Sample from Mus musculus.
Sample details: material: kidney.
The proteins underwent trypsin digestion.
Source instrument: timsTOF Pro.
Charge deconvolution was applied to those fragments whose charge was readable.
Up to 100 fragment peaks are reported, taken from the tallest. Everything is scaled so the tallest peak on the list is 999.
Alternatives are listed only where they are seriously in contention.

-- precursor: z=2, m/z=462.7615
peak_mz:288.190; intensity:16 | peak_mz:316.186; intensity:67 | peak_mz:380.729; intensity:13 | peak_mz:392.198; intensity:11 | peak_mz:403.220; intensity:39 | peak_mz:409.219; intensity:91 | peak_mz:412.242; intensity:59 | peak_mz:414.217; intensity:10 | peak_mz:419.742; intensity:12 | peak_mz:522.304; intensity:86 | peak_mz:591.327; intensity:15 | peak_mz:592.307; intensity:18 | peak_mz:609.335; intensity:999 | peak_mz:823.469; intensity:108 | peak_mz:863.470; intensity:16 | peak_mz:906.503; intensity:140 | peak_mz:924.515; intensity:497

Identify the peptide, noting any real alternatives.
TK(+86.04)SLSFR (90%)

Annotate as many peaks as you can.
{"609.34": "y(5)", "924.52": "p", "823.47": "y(6)", "409.22": "y(3)", "522.30": "y(4)", "316.19": "b(2)", "412.24": "y(6)²⁺", "403.22": "b(3)", "592.31": "y(5)-NH3", "288.19": "a(2)", "591.33": "y(5)-H2O"}

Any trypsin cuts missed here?
No.

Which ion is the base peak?
Identity of m/z 609.335: y(5) - the last 5 residues (SLSFR), charge 1+.

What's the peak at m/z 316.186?
m/z 316.186 is labelled b(2), which refers to the first 2 residues (TK), charge 1+.